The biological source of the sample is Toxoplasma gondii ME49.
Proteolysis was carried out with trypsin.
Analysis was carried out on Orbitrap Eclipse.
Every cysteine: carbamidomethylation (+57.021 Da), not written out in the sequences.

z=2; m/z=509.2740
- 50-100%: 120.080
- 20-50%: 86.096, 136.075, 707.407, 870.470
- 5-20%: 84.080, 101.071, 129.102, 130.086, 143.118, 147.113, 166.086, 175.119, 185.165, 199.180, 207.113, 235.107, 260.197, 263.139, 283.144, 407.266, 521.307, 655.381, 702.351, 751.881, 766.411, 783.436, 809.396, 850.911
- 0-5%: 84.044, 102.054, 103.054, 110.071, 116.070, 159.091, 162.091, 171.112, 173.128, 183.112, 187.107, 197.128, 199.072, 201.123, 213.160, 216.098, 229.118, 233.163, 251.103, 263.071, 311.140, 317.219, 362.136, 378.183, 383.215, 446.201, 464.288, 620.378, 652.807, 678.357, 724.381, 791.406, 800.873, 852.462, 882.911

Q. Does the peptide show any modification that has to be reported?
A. Modifications to report: none.

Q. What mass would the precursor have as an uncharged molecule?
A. Neutral mass: 1016.533 Da; formula: (m/z − 1.00728) × 2.

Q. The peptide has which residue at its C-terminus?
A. Lysine, written K.

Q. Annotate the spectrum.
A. {"84.08": "K-NH3 immonium", "86.10": "L/I immonium", "120.08": "F immonium", "129.10": "y1-H2O", "130.09": "y1-NH3", "136.08": "Y immonium", "143.12": "int GI-CO", "147.11": "y1", "171.11": "int GI", "187.11": "int SV", "251.10": "int YS", "260.20": "y2", "283.14": "a2", "311.14": "b2", "317.22": "y3", "464.29": "y4", "521.31": "y5", "620.38": "y6", "707.41": "y7", "852.46": "y8-H2O", "870.47": "y8"}

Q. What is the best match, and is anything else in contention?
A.
1. FYSVGFGIK - 99%

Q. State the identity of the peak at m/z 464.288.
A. What appears at m/z 464.288 is y4, namely the last 4 residues (FGIK), charge 1+.

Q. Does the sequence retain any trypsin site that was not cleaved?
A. Count: 0.